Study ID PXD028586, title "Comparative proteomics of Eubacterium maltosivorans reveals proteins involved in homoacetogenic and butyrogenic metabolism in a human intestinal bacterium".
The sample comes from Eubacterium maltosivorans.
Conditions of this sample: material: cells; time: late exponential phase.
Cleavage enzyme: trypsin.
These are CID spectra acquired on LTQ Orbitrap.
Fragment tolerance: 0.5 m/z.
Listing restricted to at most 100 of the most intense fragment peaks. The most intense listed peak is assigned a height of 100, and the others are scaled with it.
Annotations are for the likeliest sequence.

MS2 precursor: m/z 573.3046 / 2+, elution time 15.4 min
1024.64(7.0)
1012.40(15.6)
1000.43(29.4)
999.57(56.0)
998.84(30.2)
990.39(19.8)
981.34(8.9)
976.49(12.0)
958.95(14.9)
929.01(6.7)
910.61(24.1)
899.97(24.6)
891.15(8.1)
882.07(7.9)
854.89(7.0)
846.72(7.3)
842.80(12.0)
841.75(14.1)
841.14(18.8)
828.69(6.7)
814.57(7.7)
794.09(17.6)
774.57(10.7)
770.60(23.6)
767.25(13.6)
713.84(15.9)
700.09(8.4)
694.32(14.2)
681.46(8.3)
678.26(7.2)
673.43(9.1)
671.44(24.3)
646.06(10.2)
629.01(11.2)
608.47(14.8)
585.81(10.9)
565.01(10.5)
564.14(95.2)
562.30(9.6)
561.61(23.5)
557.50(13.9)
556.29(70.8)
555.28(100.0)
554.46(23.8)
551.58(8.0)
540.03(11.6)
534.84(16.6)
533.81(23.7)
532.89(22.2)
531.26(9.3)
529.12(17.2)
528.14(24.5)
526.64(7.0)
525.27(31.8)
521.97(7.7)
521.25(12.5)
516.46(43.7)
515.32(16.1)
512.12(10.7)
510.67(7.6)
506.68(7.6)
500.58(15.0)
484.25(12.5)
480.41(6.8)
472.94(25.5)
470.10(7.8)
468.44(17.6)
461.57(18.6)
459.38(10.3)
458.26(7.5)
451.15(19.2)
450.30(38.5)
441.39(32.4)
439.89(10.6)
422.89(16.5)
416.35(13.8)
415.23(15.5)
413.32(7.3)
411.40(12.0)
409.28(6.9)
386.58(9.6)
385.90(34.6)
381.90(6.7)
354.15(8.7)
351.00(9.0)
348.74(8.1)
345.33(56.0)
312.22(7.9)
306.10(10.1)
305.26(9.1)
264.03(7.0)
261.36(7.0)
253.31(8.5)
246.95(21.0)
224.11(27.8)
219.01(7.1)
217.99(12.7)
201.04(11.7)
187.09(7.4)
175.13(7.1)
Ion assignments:
  305.26 y3
  515.32 y5
  671.44 y6
  770.60 y7
  385.90 y7²⁺
  450.30 y8²⁺
  999.57 b9
  458.26 b4-NH3
  910.61 b8-H2O
  564.14 parent-H2O²⁺
  1000.43 b9 iso1
Putative IDs:
* MDEVRPISAK (confident)
PTMs: none
Elemental formula: C48H84N14O16S
Explained intensity: 21%
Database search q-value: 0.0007
Protein match: Polyribonucleotide nucleotidyltransferase (pnp, A0A4P9C4Q7)
Location: 317-326
Species: Eubacterium maltosivorans
Neutral mass: 1144.595 Da
Order not shown by the fragments: M1-D2, P6-I7, S8-A9